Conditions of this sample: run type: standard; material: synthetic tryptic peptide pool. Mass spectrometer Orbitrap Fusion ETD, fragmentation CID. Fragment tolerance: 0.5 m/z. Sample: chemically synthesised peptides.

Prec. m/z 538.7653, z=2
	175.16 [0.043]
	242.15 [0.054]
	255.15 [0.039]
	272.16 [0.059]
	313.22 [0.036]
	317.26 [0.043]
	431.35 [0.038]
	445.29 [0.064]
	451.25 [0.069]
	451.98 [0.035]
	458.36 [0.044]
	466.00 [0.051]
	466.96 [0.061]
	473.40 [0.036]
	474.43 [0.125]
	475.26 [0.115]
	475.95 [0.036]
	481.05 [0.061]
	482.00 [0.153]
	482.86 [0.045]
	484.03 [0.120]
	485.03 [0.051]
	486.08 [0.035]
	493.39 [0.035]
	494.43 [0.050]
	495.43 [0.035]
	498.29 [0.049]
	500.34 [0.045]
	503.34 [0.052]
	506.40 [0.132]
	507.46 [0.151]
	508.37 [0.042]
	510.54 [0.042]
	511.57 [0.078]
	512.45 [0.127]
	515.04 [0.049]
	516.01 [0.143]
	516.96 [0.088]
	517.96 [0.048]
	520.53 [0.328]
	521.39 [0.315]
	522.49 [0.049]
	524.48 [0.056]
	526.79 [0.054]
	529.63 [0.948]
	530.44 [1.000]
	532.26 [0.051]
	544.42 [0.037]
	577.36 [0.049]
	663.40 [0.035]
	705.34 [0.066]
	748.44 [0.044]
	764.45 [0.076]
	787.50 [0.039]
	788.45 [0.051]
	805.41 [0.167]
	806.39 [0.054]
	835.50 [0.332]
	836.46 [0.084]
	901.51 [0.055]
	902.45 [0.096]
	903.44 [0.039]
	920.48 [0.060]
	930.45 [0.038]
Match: RDSFAGNGPR
Assignment confidence: 99%
Monoisotopic mass: 1075.5159 Da; Error: +0.1 ppm; Matched intensity: 24%; Cleavages seen: 5 of 9; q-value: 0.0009; Neutral mass: 1075.516 Da; Stretches of unproven order: D2-F4, G6-N7, G8-P9
Annotated peaks:
  175.16 y1
  500.34 y5
  920.48 y9
  506.40 b4
  577.36 b5
  748.44 b7
  902.45 b9
  805.41 y8 or b8
  529.63 prec-H2O 2+